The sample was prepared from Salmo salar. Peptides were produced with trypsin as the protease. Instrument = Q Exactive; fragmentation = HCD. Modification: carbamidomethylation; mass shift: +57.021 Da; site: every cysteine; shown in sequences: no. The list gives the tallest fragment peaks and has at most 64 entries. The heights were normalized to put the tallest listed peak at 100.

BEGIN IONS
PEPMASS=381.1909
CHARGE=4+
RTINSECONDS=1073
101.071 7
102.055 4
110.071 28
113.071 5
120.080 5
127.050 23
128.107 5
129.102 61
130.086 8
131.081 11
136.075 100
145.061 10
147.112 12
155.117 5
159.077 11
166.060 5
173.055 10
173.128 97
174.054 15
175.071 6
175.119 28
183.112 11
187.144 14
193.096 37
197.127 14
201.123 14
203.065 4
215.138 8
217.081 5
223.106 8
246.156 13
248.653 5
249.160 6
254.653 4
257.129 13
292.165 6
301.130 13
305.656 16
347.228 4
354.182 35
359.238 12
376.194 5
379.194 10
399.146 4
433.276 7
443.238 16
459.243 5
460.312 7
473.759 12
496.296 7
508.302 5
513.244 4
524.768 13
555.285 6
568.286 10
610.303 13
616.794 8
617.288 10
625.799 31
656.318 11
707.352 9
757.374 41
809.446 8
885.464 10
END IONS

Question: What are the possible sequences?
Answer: ASIDSYKTCHLAR (0.99)

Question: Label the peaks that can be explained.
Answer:
136.075 → imm Y
757.374 → y6
625.799 → y10^2+
110.071 → imm H
175.119 → y1
443.238 → y7^2+
246.156 → y2
524.768 → y8^2+
359.238 → y3
159.077 → b2
656.318 → y5
131.081 → a2
885.464 → y7
379.194 → y6^2+
617.288 → y10-17^2+
568.286 → y9^2+
616.794 → y10-18^2+
496.296 → y4
248.653 → y4^2+
399.146 → internal TCH

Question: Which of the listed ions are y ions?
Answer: y1, y2, y3, y4, y5, y6, y7, y8, y9 and y10.